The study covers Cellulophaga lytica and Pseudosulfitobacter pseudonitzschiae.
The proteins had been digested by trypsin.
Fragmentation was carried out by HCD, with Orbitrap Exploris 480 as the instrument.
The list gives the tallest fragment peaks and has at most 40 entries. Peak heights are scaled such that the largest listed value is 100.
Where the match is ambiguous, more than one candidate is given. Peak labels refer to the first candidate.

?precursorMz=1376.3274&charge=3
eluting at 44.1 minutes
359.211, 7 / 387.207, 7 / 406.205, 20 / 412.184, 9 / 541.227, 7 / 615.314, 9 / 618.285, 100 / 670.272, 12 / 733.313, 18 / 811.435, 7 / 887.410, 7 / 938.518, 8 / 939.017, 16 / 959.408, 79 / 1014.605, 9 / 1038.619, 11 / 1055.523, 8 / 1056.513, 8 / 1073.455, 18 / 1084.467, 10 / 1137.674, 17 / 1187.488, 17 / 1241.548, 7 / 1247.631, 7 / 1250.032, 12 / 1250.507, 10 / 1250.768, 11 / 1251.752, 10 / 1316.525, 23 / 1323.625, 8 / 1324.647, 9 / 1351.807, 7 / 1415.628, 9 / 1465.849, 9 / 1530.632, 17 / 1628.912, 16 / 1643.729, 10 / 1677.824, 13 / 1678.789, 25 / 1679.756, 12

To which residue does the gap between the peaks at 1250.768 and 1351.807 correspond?
They sit 101.039 apart, and that matches threonine (T) (residue mass 101.048).

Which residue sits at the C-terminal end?
R, arginine.

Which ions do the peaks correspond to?
y6 at 618.285, y9 at 959.408, y12 at 1316.525, y4 at 406.205, y7 at 733.313, y10 at 1073.455, y11 at 1187.488, y14 at 1530.632, b11 at 1137.674, b15 at 1628.912, internal PEGQEE at 670.272, y22++ at 1250.032, b12 at 1250.768, y15 at 1643.729, b14 at 1465.849, b6 at 615.314, internal PEGQ at 412.184, b4 at 387.207, internal PEGQE at 541.227, b8 at 811.435, a4 at 359.211, b13 at 1351.807

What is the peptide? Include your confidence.
VMGVLDPVKVVITNYPEGQEEWLDVENNPEDPDSGSR
Certainty: 0.99